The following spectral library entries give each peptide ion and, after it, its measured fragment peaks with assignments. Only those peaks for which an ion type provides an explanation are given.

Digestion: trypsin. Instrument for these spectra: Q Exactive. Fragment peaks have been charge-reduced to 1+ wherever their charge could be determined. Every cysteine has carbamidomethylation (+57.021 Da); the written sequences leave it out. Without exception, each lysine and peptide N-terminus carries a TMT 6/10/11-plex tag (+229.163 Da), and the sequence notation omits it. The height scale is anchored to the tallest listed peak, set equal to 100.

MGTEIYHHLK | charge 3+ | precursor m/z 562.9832
136.076	46	imm Y
223.155	13	internal HL-CO
230.170	61	tag ion
247.130	4	internal HH-CO
251.150	11	internal HL
273.134	4	internal YH-CO
275.125	7	internal HH
301.129	4	internal YH
333.216	5	a1
359.249	2	y1-NH3
361.210	7	b1
376.276	81	y1
418.232	5	b2
489.360	93	y2
491.285	4	a3
519.280	13	b3
620.327	21	a4
626.419	65	y3
630.313	3	b4-H2O
648.322	100	b4
733.411	20	a5
761.406	58	b5
763.478	11	y4
896.474	14	a6
924.470	37	b6
1033.533	7	a7
1061.528	9	b7
1686.944	2	parent
Est. probability: 99%